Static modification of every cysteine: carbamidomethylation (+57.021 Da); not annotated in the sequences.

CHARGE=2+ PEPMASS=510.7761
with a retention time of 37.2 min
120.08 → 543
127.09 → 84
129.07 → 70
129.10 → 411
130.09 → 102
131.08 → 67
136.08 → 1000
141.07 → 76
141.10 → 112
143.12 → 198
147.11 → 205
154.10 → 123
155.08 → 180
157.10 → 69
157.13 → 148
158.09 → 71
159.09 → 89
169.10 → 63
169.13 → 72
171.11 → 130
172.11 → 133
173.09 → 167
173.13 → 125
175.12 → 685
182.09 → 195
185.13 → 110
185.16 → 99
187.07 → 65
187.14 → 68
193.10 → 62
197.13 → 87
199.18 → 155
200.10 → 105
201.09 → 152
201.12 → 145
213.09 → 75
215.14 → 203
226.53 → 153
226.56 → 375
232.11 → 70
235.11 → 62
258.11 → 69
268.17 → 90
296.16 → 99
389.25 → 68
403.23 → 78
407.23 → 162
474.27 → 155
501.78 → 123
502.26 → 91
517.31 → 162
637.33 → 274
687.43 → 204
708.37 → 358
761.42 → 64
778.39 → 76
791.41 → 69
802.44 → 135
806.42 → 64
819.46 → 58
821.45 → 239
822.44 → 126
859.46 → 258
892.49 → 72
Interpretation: QAIAYALN(deam)R
How sure: 98%
Formula: C45H73N13O14 | Theoretical neutral mass: 1019.5400 Da | Precursor mass error: -2.3 ppm | Matched intensity: 36% | Backbone bonds with an ion: 7 of 8 | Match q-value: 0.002 | Observed mass: 1019.538 Da | Residues whose order the peaks leave open: L7-N8
Peak annotations:
175.12  y(1)
403.23  y(3)
474.27  y(4)
637.33  y(5)
708.37  y(6)
821.45  y(7)
892.49  y(8)
200.10  b(2)
158.09  y(1)-NH3
182.09  b(2)-H2O
296.16  b(3)-NH3
172.11  a(2)
501.78  precursor-H2O++
502.26  precursor-NH3++
136.08  imm. Y

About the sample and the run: Sample details: material: tomb wall material. Digestion was done with trypsin. The mass spectrometer used for acquisition was Orbitrap Exploris 480.